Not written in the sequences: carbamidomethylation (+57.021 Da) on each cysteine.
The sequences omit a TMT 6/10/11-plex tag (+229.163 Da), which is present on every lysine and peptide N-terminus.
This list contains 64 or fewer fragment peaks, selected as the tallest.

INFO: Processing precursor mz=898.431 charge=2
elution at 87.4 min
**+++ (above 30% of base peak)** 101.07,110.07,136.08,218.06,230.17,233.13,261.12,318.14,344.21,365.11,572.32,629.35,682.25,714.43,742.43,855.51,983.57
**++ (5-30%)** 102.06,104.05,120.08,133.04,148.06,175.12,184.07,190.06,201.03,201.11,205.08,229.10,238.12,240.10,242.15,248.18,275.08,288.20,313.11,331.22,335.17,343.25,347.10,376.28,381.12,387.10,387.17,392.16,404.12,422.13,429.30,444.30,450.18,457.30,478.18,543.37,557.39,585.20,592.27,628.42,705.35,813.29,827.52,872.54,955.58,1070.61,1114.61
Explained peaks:
Imm-Q 101.07
Imm-E 102.06
Imm-M 104.05
Imm-C(cam) 133.04
Imm-Y 136.08
y1 148.06
internal GC-CO 190.06
internal MP-CO 201.11
y2 205.08
internal GC 218.06
internal MP 229.10
whole tag 230.17
internal PY-CO 233.13
internal LQ 242.15
internal PY 261.12
internal GCG 275.08
internal PYG 318.14
b1 344.21
y3-H2O 347.10
y3 365.11
internal YGC 381.12
internal MPY 392.16
y4-H2O 404.12
y4 422.13
a2 429.30
b2 457.30
internal PYGC 478.18
b3 572.32
y5 585.20
b4 629.35
y6 682.25
a5 714.43
b5 742.43
y7 813.29
a6 827.52
b6 855.51
a7 955.58
b7 983.57
b8 1114.61
Rank 1: NLDGLLQMPYGCGE [99%]
Calculated mass: 1794.8483 Da
Explained intensity: 79%
Cleavages seen: 13 of 13
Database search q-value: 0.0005
Measured neutral mass: 1794.847 Da
Cleavage: one end was not made by the enzyme

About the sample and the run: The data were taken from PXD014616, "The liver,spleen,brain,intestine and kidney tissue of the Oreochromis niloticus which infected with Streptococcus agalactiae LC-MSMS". The sample is from Oreochromis niloticus niloticus. Sample conditions: fraction: 10. Proteins were subjected to digestion with trypsin. The spectra come from Q Exactive, and fragmentation was by HCD.